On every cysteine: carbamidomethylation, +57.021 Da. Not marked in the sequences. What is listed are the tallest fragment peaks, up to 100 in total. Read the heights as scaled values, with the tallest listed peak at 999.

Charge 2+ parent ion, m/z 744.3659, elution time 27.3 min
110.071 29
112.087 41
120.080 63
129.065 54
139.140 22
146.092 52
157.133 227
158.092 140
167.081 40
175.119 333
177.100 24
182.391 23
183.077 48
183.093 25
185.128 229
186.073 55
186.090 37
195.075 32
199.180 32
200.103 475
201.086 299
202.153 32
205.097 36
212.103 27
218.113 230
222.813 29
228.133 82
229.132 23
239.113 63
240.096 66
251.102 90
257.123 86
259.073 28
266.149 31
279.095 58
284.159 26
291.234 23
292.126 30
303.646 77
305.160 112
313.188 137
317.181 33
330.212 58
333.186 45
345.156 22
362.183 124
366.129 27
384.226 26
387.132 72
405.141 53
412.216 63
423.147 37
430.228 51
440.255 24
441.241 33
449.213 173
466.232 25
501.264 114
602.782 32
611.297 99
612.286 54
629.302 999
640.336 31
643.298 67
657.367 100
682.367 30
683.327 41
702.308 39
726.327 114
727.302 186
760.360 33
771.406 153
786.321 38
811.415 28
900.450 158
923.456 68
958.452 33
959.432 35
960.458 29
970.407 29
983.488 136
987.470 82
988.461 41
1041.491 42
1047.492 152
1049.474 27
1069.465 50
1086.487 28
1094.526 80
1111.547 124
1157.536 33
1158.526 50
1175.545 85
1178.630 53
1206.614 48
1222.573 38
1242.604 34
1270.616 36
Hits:
* LAQQM(+15.99)ENRPSVQA (very strong)
Mods: oxidation on M5
Elemental formula: C60H102N20O22S
Calculated monoisotopic mass: 1486.7198 Da
Precursor error: -1.7 ppm
Explained intensity: 41%
Taxon: Homo sapiens
Observed mass: 1486.717 Da
Interpreted peaks: y2 at 218.11; y3 at 317.18; y5 at 501.26; y6 at 657.37; y7 at 771.41; y8 at 900.45; y9 at 1047.49; y10 at 1175.55; b2 at 185.13; b3 at 313.19; b4 at 441.24; b8 at 987.47; b11 at 1270.62; y2-H2O at 200.10; y2-NH3 at 201.09; y6-NH3 at 640.34; y9-CH4SO at 983.49; y10-CH4SO at 1111.55; y10-H2O at 1157.54; y10-NH3 at 1158.53; y11-H2O(2+) at 643.30; b11-CH4SO at 1206.61; a2 at 157.13; int PSV-H2O at 266.15; int PSV at 284.16; int QM(+15.99)E-H2O at 387.13; int QM(+15.99)E at 405.14; int PSVQ at 412.22; Imm-R-NH3 at 112.09

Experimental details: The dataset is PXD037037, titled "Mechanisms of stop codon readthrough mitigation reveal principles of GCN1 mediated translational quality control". Species listed for the study: Caenorhabditis elegans and Homo sapiens. Protease used: trypsin. Data were collected with HCD fragmentation on Q Exactive HF.